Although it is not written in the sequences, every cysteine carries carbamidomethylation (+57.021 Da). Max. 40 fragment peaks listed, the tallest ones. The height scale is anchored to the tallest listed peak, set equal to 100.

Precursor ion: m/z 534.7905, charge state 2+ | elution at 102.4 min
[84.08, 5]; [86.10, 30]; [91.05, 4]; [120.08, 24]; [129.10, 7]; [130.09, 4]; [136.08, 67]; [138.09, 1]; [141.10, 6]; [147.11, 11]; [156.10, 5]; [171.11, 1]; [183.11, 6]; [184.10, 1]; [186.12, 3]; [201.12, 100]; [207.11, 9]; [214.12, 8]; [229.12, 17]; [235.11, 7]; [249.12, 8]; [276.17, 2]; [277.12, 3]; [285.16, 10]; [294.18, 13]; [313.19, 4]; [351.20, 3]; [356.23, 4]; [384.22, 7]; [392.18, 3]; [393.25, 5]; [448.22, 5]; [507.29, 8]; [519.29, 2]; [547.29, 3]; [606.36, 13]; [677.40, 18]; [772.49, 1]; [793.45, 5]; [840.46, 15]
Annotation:
- 147.11: y1
- 294.18: y2
- 393.25: y3
- 507.29: y4
- 606.36: y5
- 677.40: y6
- 840.46: y7
- 229.12: b2
- 392.18: b3
- 129.10: y1-H2O
- 130.09: y1-NH3
- 276.17: y2-H2O
- 201.12: a2
- 171.11: internal AV
- 186.12: internal VN-CO
- 207.11: internal YA-CO
- 214.12: internal VN
- 235.11: internal YA
- 285.16: internal AVN
- 313.19: internal VNV
- 384.22: internal AVNV
- 448.22: internal YAVN
- 84.08: immonium K-NH3
- 86.10: immonium L/I
- 120.08: immonium F
- 136.08: immonium Y
Sequence: DLYAVNVFK, probability 0.99
Mods: none; Elemental formula: C51H77N11O14; Monoisotopic mass: 1067.5651 Da; Precursor error: +1.2 ppm; Matched intensity: 88%; From protein: Chemotaxis protein CheV1 (cheV1, O24864); Location: 32-40; Organism: Helicobacter pylori; Observed mass: 1067.566 Da; Residues the ladder does not order: D1-L2

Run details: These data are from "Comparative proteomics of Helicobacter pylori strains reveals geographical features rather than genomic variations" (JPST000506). Sample details: organism: Helicobacter pylori. The digest was prepared with trypsin.